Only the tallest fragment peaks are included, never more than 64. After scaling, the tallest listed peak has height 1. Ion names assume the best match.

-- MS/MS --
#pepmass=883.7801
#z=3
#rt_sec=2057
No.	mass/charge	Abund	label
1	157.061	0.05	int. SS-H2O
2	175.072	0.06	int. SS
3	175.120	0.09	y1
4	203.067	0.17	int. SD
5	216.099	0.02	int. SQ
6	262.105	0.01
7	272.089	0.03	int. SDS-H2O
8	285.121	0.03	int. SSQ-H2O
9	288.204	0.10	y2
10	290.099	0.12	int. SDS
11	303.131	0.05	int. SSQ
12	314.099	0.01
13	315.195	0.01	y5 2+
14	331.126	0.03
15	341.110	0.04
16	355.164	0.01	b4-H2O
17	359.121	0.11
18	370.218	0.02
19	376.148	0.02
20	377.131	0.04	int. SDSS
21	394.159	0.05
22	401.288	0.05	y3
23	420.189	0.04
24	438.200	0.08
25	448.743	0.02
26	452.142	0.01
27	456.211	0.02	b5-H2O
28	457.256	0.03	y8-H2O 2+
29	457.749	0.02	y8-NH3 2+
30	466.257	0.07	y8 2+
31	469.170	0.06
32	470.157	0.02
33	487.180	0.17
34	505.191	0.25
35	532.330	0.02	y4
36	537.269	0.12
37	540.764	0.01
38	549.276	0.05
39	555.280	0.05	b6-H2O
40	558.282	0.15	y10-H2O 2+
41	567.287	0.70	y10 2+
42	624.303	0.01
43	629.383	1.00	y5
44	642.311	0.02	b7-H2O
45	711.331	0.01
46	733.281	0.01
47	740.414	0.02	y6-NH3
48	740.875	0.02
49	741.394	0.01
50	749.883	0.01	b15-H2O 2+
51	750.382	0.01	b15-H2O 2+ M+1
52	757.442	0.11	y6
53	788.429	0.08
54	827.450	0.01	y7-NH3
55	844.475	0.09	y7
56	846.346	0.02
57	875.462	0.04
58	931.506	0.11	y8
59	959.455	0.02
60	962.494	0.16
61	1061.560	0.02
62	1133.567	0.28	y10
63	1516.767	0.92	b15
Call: VN(deam)GTTVSSPSTSLQRSDSSQPMLLR
ID confidence: 0.90
Modifications: deamidation on N2 | Theoretical neutral mass: 2648.3076 Da | Matched intensity: 74% | Organism: Homo sapiens | Neutral mass: 2648.318 Da | Residues the ladder does not order: V1-R15, S16-D17

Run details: Sample: Homo sapiens. The peptides result from digestion with trypsin. The experiment used HCD for fragmentation.